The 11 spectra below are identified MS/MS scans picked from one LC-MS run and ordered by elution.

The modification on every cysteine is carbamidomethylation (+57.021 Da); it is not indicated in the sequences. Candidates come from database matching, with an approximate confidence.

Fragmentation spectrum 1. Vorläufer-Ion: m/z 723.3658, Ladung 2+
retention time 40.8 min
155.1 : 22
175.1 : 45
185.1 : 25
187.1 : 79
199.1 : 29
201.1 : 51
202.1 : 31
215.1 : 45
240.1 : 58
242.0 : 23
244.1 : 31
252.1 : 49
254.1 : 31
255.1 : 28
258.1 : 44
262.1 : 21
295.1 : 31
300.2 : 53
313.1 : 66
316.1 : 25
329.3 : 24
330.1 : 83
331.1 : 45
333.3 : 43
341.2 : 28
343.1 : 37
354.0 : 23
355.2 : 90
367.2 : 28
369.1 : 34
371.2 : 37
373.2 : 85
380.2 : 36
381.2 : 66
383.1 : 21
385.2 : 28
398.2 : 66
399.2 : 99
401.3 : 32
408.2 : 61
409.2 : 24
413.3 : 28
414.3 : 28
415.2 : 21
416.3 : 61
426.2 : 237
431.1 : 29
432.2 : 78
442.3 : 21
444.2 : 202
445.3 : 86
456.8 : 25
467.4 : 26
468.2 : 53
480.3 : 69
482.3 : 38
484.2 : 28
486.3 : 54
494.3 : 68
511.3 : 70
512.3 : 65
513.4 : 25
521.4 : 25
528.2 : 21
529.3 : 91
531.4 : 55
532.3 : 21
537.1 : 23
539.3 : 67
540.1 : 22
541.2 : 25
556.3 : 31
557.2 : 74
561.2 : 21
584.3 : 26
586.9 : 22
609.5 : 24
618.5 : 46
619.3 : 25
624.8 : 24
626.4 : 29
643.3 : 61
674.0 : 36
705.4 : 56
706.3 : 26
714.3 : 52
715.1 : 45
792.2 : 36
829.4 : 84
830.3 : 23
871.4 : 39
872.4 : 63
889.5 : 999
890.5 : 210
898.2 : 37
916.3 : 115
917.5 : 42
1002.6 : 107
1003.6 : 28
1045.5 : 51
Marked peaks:
432.2,y4+
705.4,y7+
889.5,y9+
1002.6,y10+
187.1,b2+
444.2,b5+
557.2,b6+
871.4,y9-H2O+
872.4,y9-NH3+
313.1,b4-H2O+
426.2,b5-H2O+
539.3,b6-H2O+
416.3,a5+
529.3,a6+
706.3,y7+ isotope
890.5,y9+ isotope
1003.6,y10+ isotope
Peptide: ADGSLIPSSSVGNNK
Conf.: 99%

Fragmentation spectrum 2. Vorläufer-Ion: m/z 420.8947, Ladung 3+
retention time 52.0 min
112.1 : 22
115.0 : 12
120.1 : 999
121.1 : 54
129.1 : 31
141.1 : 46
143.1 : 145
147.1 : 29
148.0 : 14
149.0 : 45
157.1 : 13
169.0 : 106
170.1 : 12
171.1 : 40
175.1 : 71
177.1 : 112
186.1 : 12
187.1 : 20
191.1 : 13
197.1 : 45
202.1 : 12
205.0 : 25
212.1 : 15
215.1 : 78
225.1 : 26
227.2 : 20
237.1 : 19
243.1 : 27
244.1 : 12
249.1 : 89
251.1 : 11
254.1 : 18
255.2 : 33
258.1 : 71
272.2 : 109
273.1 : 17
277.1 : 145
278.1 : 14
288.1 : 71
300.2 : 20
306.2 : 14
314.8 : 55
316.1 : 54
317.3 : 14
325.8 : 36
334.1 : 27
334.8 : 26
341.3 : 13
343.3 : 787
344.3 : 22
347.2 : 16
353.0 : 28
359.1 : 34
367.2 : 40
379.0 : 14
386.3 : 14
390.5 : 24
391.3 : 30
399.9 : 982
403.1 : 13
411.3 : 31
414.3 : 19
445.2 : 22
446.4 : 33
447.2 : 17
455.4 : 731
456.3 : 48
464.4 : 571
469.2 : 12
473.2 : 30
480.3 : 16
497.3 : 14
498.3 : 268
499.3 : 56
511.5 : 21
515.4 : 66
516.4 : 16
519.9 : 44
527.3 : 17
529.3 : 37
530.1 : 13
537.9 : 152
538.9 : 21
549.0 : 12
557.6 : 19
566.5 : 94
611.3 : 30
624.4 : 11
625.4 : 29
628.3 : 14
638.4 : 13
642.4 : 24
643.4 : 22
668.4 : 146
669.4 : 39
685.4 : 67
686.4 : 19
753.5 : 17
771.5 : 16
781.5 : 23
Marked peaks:
175.1,y1+
272.2,y2+
515.4,y4+
314.8,y5++
685.4,y6+
343.3,y6++
399.9,y7++
464.4,y8++
537.9,y9++
566.5,y10++
187.1,b2+
334.1,b3+
498.3,y4-NH3+
668.4,y6-NH3+
455.4,y8-H2O++
169.0,b2-H2O+
445.2,b4-H2O+
120.1,F immonium
499.3,y4-NH3+ isotope
516.4,y4+ isotope
669.4,y6-NH3+ isotope
686.4,y6+ isotope
Peptide: EGFELGISRPR
Conf.: 99%

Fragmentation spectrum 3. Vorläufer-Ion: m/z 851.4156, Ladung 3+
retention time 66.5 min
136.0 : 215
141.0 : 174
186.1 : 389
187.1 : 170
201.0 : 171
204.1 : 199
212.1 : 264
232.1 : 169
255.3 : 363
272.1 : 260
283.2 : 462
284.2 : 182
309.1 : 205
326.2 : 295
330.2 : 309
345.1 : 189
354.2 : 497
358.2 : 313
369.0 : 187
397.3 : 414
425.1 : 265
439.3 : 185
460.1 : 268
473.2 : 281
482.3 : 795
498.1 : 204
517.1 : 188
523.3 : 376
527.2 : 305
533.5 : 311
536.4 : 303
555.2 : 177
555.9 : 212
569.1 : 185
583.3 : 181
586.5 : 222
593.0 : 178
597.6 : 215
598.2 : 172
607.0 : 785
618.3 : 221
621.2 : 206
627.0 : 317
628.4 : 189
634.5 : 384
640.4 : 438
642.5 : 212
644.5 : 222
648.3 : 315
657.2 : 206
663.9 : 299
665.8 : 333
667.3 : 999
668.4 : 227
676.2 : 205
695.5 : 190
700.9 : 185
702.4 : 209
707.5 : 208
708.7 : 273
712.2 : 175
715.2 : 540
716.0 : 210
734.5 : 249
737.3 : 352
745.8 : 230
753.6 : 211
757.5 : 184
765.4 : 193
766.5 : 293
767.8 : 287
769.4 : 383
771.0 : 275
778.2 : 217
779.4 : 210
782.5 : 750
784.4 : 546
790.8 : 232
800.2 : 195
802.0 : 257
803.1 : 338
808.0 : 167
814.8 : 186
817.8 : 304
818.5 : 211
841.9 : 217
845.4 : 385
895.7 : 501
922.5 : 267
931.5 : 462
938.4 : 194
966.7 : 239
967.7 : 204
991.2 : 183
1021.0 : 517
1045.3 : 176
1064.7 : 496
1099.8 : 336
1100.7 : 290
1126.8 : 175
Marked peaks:
272.1,y2+
482.3,y4+
667.3,y6+
782.5,y7+
966.7,y9+
1021.0,y18++
1064.7,y19++
212.1,b3+
283.2,b4+
354.2,b5+
607.0,b13++
657.2,b14++
737.3,b9-H2O+
326.2,a5+
845.4,precursor-H2O+++
668.4,y6+ isotope
Peptide: GGPAAASGWREGDTICAIDGQPIPR
Conf.: 99%

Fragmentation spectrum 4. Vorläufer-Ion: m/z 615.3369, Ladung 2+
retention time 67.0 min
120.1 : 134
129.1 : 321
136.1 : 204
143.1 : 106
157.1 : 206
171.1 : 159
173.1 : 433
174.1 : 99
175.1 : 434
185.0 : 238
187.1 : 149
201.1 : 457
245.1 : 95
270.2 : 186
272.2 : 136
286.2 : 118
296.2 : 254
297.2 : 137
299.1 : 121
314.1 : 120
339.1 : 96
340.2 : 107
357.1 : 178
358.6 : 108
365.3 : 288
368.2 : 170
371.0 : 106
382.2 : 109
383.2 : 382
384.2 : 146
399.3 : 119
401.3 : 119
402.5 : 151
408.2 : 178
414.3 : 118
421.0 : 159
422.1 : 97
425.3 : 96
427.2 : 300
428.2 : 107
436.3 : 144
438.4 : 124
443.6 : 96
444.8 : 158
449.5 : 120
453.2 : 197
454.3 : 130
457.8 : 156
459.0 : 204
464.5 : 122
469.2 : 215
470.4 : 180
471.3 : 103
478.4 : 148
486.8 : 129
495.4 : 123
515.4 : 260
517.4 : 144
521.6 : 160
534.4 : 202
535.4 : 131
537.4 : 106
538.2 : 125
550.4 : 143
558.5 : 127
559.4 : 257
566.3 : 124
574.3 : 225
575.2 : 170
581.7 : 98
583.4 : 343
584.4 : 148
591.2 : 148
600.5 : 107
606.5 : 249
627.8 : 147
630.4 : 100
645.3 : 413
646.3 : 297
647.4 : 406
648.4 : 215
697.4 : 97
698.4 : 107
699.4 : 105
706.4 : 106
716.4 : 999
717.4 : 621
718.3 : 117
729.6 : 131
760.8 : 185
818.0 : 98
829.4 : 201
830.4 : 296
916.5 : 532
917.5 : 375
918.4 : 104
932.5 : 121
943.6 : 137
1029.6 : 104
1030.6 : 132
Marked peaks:
175.1,y1+
427.2,y3+
574.3,y4+
645.3,y5+
716.4,y6+
829.4,y7+
916.5,y8+
1029.6,y9+
201.1,b2+
314.1,b3+
401.3,b4+
157.1,y1-H2O+
272.2,y2-H2O+
296.2,b3-H2O+
383.2,b4-H2O+
173.1,a2+
286.2,a3+
606.5,precursor-H2O++
120.1,F immonium
428.2,y3+ isotope
917.5,y8+ isotope
Peptide: LSLSIAAFHDR
Conf.: 99%

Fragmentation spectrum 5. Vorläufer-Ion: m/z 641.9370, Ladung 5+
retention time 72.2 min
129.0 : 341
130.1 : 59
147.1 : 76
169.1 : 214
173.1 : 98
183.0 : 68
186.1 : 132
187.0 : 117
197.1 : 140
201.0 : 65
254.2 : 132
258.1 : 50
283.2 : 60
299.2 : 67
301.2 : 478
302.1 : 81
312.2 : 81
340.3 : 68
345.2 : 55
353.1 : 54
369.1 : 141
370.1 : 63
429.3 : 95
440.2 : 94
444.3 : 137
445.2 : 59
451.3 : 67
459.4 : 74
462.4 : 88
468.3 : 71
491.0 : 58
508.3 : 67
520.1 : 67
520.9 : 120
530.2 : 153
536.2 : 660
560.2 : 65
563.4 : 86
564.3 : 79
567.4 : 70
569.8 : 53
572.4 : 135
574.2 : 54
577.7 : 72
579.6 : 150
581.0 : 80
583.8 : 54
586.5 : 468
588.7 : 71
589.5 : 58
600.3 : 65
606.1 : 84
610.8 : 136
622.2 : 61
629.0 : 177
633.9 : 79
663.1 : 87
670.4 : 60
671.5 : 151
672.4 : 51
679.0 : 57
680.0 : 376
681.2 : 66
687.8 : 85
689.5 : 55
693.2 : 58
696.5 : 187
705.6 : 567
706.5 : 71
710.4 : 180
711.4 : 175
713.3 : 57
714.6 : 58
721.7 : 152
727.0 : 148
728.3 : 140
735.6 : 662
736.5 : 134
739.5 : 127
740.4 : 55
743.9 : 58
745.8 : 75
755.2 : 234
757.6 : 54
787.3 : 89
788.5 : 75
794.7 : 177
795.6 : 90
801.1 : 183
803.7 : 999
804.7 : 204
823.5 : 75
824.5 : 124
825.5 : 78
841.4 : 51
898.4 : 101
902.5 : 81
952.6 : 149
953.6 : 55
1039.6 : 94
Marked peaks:
147.1,y1+
301.2,y3+
429.3,y4+
560.2,y5+
689.5,y6+
902.5,y8+
1039.6,y9+
705.6,y13++
755.2,y14++
803.7,y15++
536.2,y15+++
345.2,b3+
173.1,b3++
444.3,b4+
572.4,b5+
586.5,b11++
735.6,b14++
801.1,b15++
129.0,y1-H2O+
186.1,y2-H2O+
283.2,y3-H2O+
671.5,b13++ or y6-H2O+
Peptide: KTDVKPGNAMELGQMPVGTIVHNVEMKPGK
Conf.: 99%

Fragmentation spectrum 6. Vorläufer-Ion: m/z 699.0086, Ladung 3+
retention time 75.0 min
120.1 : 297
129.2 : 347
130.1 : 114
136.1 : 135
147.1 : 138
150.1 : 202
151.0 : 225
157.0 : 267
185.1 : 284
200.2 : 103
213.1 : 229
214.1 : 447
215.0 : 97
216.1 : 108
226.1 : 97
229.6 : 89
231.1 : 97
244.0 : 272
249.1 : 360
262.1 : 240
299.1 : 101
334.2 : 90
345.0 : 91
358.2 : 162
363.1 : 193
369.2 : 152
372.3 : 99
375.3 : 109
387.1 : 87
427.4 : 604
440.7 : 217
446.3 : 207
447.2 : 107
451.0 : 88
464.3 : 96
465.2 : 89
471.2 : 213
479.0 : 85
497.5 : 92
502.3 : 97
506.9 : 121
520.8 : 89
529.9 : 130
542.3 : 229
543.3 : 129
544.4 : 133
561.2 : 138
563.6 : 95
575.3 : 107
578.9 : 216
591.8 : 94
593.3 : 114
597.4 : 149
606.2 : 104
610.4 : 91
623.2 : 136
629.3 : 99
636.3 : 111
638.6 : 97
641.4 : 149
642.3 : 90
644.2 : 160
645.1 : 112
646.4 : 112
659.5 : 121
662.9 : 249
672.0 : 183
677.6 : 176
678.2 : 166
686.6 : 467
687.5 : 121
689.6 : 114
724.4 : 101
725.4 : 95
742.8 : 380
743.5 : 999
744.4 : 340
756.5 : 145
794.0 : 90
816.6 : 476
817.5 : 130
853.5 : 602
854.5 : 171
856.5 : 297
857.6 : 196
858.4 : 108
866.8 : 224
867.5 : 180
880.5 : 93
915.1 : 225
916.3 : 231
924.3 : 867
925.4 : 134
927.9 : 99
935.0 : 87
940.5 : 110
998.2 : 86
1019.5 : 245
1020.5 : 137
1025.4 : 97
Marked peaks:
147.1,y1+
262.1,y2+
375.3,y3+
446.3,y4+
575.3,y5+
646.4,y6+
743.5,y7+
856.5,y8+
1019.5,y9+
578.9,y10++
686.6,y13++
742.8,y14++
816.6,y15++
924.3,y17++
249.1,b2+
363.1,b3+
724.4,b6+
129.2,y1-H2O+
629.3,y6-NH3+
231.1,b2-H2O+
120.1,F immonium
136.1,Y immonium
744.4,y7+ isotope
857.6,y8+ isotope
1020.5,y9+ isotope
Peptide: TM[+15.9949]NTFLGASHYLPAEALDK
Conf.: 99%

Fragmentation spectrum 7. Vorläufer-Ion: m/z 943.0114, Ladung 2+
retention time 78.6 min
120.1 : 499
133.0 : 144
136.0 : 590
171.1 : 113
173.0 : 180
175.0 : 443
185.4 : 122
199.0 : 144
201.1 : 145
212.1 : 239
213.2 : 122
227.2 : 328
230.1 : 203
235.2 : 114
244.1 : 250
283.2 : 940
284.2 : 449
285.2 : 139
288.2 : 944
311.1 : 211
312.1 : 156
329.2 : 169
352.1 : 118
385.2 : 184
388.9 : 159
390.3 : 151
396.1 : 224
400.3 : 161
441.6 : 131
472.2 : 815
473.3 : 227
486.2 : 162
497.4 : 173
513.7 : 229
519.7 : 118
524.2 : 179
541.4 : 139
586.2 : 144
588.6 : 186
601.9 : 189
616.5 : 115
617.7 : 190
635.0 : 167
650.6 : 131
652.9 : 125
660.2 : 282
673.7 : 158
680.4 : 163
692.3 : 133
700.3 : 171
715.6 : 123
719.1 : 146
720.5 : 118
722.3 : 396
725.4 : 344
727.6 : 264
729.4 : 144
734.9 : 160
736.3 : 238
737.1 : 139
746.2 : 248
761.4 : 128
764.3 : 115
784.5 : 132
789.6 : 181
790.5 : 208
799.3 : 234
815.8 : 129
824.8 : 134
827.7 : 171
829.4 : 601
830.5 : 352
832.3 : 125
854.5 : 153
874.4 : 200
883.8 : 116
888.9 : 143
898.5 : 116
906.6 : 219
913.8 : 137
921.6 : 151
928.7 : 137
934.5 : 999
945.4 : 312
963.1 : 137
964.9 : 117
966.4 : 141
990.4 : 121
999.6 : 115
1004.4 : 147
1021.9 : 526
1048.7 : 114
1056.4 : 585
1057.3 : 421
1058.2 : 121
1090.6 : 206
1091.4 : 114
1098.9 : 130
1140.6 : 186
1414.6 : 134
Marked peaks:
175.0,y1+
288.2,y2+
829.4,y8+
1140.6,y11+
244.1,b2+
472.2,b4+
1056.4,b10+
227.2,b2-NH3+
329.2,a3+
830.5,y8+ isotope
1057.3,b10+ isotope
Peptide: SRLDSVSPVDVLSGNALR
Conf.: 99%

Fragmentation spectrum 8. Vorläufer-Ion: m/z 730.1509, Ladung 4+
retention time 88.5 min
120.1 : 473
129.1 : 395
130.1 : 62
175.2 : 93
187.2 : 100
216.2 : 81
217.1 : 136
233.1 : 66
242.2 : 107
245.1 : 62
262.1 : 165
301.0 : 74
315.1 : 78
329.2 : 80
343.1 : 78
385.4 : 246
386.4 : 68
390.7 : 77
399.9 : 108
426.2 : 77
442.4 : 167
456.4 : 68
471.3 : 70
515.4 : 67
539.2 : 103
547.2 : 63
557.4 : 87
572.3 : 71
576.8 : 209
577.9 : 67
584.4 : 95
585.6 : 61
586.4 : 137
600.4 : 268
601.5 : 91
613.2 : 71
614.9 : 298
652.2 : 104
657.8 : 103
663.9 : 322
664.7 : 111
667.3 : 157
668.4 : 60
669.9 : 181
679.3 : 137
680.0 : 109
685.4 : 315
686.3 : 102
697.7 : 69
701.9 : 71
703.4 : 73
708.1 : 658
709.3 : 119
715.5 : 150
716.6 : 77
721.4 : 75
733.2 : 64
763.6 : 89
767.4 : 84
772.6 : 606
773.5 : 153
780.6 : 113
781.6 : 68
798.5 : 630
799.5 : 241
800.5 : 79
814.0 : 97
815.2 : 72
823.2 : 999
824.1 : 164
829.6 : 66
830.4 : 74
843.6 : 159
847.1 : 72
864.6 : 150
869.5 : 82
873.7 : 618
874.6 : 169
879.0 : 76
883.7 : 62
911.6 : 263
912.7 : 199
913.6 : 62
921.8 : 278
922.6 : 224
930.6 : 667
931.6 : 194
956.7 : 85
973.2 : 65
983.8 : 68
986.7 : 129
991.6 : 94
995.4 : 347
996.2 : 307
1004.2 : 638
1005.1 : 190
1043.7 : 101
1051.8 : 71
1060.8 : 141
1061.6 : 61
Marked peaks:
175.2,y1+
385.4,y3+
600.4,y5+
715.5,y6+
843.6,y7+
956.7,y8+
1043.7,y9+
586.4,y10++
772.6,y13++
823.2,y14++
873.7,y15++
930.6,y16++
1004.2,y17++
1060.8,y18++
242.2,b2+
471.3,b5+
584.4,b6+
685.4,b7+
798.5,b8+
399.9,b8++
911.6,b9+
456.4,b9++
329.2,a3+
120.1,F immonium
386.4,y3+ isotope
601.5,y5+ isotope
686.3,b7+ isotope
716.6,y6+ isotope
799.5,b8+ isotope
Peptide: IKDGGITLIFNTTEGWQSLKDSKPIR
Conf.: 99%

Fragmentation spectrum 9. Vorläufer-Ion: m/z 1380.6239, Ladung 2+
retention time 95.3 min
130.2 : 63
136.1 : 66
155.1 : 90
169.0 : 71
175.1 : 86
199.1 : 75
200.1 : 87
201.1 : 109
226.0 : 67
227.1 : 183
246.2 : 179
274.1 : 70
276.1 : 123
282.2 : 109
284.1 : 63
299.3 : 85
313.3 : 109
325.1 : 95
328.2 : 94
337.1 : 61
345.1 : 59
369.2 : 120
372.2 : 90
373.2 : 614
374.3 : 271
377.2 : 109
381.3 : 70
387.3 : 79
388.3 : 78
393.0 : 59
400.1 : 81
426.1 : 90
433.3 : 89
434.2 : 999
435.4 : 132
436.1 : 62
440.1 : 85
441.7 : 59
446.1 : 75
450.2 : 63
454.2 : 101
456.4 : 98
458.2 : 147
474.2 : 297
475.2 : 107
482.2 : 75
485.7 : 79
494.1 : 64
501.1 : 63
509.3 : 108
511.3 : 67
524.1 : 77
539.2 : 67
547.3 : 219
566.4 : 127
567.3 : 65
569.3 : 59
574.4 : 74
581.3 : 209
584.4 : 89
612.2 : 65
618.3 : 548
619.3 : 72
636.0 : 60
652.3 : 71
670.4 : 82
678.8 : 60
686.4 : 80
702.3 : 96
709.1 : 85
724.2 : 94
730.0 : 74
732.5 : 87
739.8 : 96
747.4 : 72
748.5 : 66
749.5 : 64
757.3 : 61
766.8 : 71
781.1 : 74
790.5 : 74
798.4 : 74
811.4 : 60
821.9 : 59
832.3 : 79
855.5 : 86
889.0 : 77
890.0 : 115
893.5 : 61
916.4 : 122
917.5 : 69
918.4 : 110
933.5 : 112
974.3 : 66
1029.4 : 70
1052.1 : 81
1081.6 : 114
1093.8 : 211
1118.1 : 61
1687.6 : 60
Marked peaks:
175.1,y1+
246.2,y2+
377.2,y3+
434.2,y4+
547.3,y5+
618.3,y6+
747.4,y7+
933.5,y8+
1687.6,y15+
1081.6,y20++
227.1,b2+
284.1,b3+
670.4,b7+
855.5,b9+
916.4,y8-NH3+
482.2,b5-H2O+
581.3,b6-H2O+
652.3,b7-H2O+
136.1,Y immonium
435.4,y4+ isotope
619.3,y6+ isotope
917.5,y8-NH3+ isotope
Peptide: LLGTDVANASMYDGSTACWEAIGMAR
Conf.: 99%

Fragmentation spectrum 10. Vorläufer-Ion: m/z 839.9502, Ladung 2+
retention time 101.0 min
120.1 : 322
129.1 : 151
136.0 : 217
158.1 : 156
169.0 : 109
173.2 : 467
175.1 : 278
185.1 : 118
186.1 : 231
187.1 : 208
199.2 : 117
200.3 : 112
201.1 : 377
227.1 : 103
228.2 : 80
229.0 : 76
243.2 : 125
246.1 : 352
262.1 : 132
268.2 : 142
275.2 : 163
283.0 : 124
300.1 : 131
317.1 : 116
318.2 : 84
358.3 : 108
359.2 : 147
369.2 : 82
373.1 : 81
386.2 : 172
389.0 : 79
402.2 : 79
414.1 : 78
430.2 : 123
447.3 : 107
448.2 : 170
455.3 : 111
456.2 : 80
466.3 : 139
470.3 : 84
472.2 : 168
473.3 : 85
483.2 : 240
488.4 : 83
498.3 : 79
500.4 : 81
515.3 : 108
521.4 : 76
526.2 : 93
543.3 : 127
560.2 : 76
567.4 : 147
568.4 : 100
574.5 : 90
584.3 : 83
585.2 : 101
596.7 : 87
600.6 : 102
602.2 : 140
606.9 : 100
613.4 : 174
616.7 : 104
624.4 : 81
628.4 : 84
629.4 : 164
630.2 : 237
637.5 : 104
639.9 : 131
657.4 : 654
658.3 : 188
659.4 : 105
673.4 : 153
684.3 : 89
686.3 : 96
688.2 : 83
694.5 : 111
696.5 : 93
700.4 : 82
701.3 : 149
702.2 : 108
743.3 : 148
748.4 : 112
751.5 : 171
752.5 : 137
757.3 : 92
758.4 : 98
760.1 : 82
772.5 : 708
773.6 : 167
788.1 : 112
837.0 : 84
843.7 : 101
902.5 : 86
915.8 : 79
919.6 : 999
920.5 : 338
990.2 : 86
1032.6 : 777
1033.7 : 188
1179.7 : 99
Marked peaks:
175.1,y1+
246.1,y2+
359.2,y3+
657.4,y6+
772.5,y7+
919.6,y8+
1032.6,y9+
1179.7,y10+
201.1,b2+
386.2,b4+
500.4,b5+
158.1,y1-NH3+
455.3,y4-NH3+
902.5,y8-NH3+
369.2,b4-NH3+
483.2,b5-NH3+
629.4,b6-H2O+
630.2,b6-NH3+
173.2,a2+
472.2,a5+ or y4+
120.1,F immonium
658.3,y6+ isotope
773.6,y7+ isotope
920.5,y8+ isotope
1033.7,y9+ isotope
Peptide: SLGQNFLFDGQLLAR
Conf.: 99%

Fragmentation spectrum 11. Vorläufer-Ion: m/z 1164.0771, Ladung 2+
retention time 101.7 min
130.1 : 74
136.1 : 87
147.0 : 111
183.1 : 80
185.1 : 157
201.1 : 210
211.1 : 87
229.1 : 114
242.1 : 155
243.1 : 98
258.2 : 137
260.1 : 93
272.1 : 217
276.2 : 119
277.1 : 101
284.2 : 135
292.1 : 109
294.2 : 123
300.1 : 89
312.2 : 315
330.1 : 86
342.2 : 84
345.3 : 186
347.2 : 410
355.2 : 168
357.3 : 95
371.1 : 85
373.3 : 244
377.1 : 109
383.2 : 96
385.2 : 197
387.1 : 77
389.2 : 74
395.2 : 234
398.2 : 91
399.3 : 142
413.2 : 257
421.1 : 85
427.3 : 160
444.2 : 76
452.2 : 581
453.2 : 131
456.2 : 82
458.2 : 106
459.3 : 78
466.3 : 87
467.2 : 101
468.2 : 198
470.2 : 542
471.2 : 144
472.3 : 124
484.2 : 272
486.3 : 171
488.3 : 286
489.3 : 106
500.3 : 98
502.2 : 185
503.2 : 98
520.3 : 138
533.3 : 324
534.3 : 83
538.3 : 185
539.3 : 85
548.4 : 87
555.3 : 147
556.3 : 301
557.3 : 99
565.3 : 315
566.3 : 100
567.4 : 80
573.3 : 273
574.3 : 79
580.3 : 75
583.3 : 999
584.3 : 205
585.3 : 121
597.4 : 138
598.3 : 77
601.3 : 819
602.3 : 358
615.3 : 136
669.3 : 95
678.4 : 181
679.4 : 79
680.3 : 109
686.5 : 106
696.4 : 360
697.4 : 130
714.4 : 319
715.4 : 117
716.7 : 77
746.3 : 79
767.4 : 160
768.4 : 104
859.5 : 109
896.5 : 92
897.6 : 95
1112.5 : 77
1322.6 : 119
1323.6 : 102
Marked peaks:
147.0,y1+
276.2,y2+
347.2,y3+
533.3,y4+
680.3,y5+
767.4,y6+
896.5,y7+
1112.5,y9+
1322.6,y11+
229.1,b2+
330.1,b3+
488.3,b5+
601.3,b6+
714.4,b7+
130.1,y1-NH3+
258.2,y2-H2O+
211.1,b2-H2O+
312.2,b3-H2O+
413.2,b4-H2O+
470.2,b5-H2O+
583.3,b6-H2O+
696.4,b7-H2O+
859.5,b8-H2O+
201.1,a2+
573.3,a6+
686.5,a7+
136.1,Y immonium
471.2,b5-H2O+ isotope
489.3,b5+ isotope
534.3,y4+ isotope
584.3,b6-H2O+ isotope
602.3,b6+ isotope
697.4,b7-H2O+ isotope
715.4,b7+ isotope
1323.6,y11+ isotope
Peptide: EVTTGLIYQPLTDESFWAEK
Conf.: 99%

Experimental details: The study's record names Rhizobium sp. Leaf68 and Sphingomonas sp. Leaf257. Two leaf commensal bacteria, Sphingomonas Leaf257 and Rhizobium Leaf68, were recovered from Arabidopsis phyllosphere after mono- or co-colonization and their proteomes compared. Growth on agar served as a reference to in planta conditions. The aim was to test whether co-occurrence shifts proteome allocation. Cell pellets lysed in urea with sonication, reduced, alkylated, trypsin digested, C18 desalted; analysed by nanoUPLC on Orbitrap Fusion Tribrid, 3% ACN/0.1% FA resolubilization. The digestion used trypsin. Instrument used: Orbitrap Fusion. Fragmentation used: HCD. Expect fragment mass errors of up to 0.5 m/z.